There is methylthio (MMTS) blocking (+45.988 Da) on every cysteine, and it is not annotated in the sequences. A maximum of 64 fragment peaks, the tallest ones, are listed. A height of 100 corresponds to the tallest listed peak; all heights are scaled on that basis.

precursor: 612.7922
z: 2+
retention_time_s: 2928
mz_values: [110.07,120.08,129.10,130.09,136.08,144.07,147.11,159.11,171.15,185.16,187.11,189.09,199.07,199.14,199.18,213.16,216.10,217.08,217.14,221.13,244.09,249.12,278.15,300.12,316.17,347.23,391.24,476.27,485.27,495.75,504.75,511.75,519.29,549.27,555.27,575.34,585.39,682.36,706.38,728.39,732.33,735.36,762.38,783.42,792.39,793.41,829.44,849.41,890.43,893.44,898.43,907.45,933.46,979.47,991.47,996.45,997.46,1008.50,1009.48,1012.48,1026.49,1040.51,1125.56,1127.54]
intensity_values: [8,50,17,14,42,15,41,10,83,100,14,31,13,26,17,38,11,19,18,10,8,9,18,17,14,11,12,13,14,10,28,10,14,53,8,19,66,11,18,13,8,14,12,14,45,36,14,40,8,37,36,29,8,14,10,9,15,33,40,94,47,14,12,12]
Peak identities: y1 +K = 147.11, y3 +SI = 347.23, y4 +E = 476.27, y5 +V = 575.34, y6 +M = 706.38, y7 +S = 793.41, y8 +N = 907.45, y9 +T = 1008.50, b2 +DT = 217.08, y1-H2O = 129.10, y1-NH3 = 130.09, y8-NH3 = 890.43, y9-NH3 = 991.47, y9-H2O 2+ = 495.75, b2-H2O = 199.07, b3-H2O = 300.12, a2 = 189.09
Best candidate: DTTNSMVESIK - 99%
Chemical formula: C49H85N13O21S
Calculated mass: 1223.5704 Da
Precursor mass error: -0.4 ppm
Bond coverage: 8 of 10
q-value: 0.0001
From protein: Oxysterol-binding protein (Osbpl9, A0A8I6ANM6)
Protein positions: 184-194
Stretches of unproven order: D1-T2, S9-I10

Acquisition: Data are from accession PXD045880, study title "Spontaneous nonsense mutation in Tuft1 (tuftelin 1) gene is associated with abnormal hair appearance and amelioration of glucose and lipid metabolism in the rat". The specimen is from Rattus norvegicus. Liver powder solubilised in 1% SDS, reduced with TCEP, alkylated with MMTS, SP4 cleanup, Lys-C/trypsin digestion, C18 desalting; 50 cm C18 nanoLC, 120 min gradient, Orbitrap Exploris 480 DDA with FAIMS (-40/-60 V). Recorded for this sample: strain: BXH6 recombinant inbred; material: liver; genotype: Tuft1 nonsense mutant. The protein sample was treated with trypsin for digestion. Instrument and fragmentation method: Orbitrap Exploris 480, HCD.